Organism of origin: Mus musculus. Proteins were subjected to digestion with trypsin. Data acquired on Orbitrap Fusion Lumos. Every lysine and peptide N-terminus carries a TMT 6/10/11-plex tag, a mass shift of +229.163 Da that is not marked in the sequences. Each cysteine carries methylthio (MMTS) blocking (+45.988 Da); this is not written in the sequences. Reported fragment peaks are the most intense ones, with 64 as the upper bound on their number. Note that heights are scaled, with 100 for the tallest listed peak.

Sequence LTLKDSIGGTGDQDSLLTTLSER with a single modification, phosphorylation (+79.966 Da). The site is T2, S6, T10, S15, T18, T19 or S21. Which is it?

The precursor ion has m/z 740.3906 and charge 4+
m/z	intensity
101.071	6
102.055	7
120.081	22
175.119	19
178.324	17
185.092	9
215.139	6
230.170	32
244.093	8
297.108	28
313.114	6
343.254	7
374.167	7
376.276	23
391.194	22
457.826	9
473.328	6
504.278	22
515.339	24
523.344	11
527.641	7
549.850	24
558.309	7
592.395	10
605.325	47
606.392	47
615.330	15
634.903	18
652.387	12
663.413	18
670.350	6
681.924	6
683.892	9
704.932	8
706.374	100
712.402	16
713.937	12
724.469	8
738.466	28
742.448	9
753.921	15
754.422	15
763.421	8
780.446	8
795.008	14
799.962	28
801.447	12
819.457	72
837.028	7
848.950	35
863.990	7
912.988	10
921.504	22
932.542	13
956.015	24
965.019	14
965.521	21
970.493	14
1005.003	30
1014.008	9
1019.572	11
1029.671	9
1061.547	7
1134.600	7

LTLKDS[Phospho]IGGTGDQDSLLTTLSER, with S6 as the site. It is S6, and not T2, that fits b4²⁺ at 457.826, b5²⁺ at 515.339 and b5 at 1029.671. b8²⁺ at 683.892 and b9²⁺ at 712.402 can be explained by S6 but not by T10. b9²⁺ at 712.402, b12²⁺ at 848.950 and b14²⁺ at 970.493 can be explained by S6 but not by S15.

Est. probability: 99%
Assignments: y6 (706.374), y7 (819.457), b7-H3PO4²⁺ (606.392), y5 (605.325), b12²⁺ (848.950), cleaved tag (230.170), b15-H2O²⁺ (1005.003), b12-H3PO4²⁺ (799.962), b6-H3PO4²⁺ (549.850), b5²⁺ (515.339), y4 (504.278), y3 (391.194), b14-H3PO4²⁺ (921.504), b15-H3PO4²⁺ isotope (965.521), y1 (175.119), b9-H3PO4²⁺ (663.413), b8-H3PO4²⁺ (634.903), b9²⁺ (712.402), b10-H2O²⁺ isotope (754.422), b10-H2O²⁺ (753.921), b15-H3PO4²⁺ (965.019), b14²⁺ (970.493), y8 (932.542), y7-H2O (801.447), b10-H3PO4²⁺ (713.937), y9 (1019.572), b13²⁺ (912.988), b8²⁺ (683.892), b11-H3PO4²⁺ (742.448), b15²⁺ (1014.008), b4²⁺ (457.826), b5 (1029.671), internal DQ (244.093), b16-H2O²⁺ (1061.547), imm. E (102.055), b1 (343.254), b13-H3PO4²⁺ (863.990), y3-NH3 (374.167), y10 (1134.600), internal TL (215.139), imm. Q (101.071)